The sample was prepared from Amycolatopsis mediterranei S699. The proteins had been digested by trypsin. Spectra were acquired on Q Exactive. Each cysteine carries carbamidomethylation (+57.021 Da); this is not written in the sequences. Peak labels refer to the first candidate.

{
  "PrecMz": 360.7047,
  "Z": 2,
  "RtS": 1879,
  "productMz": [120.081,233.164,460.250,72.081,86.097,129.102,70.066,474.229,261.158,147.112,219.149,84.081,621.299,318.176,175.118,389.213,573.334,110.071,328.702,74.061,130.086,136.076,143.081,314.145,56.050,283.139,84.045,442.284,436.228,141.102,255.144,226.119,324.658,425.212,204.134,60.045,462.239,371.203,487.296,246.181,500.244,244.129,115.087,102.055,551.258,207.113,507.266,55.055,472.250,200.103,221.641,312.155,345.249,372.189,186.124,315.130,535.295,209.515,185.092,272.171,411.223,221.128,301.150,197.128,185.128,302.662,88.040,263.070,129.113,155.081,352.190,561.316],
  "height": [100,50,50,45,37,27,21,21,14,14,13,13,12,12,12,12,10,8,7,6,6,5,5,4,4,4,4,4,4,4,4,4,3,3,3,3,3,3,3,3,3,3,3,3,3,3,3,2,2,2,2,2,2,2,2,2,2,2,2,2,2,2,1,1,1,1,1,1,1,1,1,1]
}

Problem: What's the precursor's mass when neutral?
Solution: The value is 719.395 Da, the product of (m/z − 1.00728) and 2.

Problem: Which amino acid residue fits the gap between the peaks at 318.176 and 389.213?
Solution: The residue matching the gap of 71.037 is alanine (A), residue mass 71.037.

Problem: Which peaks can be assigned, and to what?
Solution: 147.112 (y1 +K); 318.176 (y3 +GN); 389.213 (y4 +A); 573.334 (y6 +LA); 261.158 (b2 +FL); 460.250 (b5 +AAG); 129.102 (y1-H2O); 130.086 (y1-NH3); 244.129 (y2-NH3); 301.150 (y3-NH3); 371.203 (y4-H2O); 372.189 (y4-NH3); 233.164 (a2); 352.190 (p-NH3++); 115.087 (internal AA-CO); 143.081 (internal AA); 185.128 (internal LA); 200.103 (internal AAG); 314.145 (internal AAGN); 84.081 (K-NH3 immonium); 86.097 (L/I immonium); 120.081 (F immonium)

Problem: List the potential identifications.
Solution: FLAAGNK
Assignment confidence: 99%

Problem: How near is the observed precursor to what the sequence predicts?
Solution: A theoretical m/z of 360.7056 puts the error at -2.5 ppm.

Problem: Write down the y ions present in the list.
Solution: y1, y3, y4 and y6.

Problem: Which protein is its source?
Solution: Translation initiation factor IF-3 (infC, A0A9R0UBG6), residues 97 to 103.